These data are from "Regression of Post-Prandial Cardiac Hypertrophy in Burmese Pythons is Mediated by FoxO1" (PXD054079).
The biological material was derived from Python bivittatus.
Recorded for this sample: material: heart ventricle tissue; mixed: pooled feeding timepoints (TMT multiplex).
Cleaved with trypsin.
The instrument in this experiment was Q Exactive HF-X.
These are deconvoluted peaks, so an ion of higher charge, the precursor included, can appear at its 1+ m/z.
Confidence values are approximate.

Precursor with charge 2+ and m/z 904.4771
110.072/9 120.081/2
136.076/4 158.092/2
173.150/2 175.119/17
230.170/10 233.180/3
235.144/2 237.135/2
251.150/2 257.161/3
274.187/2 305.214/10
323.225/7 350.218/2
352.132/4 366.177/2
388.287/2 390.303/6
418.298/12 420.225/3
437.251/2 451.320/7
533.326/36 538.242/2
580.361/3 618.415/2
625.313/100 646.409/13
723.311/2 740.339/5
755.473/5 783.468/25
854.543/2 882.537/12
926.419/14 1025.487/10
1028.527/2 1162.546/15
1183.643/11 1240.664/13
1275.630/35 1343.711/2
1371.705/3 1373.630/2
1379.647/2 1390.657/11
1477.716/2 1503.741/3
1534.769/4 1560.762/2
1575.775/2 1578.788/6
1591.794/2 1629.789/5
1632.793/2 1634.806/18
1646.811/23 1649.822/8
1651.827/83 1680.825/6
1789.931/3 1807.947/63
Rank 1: [+304.2071]-LDIHVWDGMYVR
Reliability: 0.99
Monoisotopic mass: 1806.9412 Da | Error: -0.8 ppm | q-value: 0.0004 | Source protein: Phospholipase A2 inhibitor LNF2-like (LOC103065631, A0A9F2WIF5) | Protein positions: 78-89 | Organism: Python bivittatus | Precursor neutral mass: 1806.940 Da | Residues whose order the peaks leave open: none
Peak annotations:
175.119 y1+
274.187 y2+
437.251 y3+
625.313 y5+
740.339 y6+
926.419 y7+
1025.487 y8+
1162.546 y9+
1275.630 y10+
1390.657 y11+
418.298 b1+
533.326 b2+
646.409 b3+
783.468 b4+
882.537 b5+
1183.643 b7+
1240.664 b8+
1371.705 b9+
1534.769 b10+
158.092 y1-NH3+
257.161 y2-NH3+
420.225 y3-NH3+
723.311 y6-NH3+
1373.630 y11-NH3+
390.303 a1+
618.415 a3+
755.473 a4+
854.543 a5+
1343.711 a9+
1807.947 prec+
237.135 HV internal
251.150 IH internal
350.218 IHV internal
352.132 GMY internal
366.177 DIH internal
538.242 HVWD internal
110.072 imm. H
136.076 imm. Y
305.214 whole tag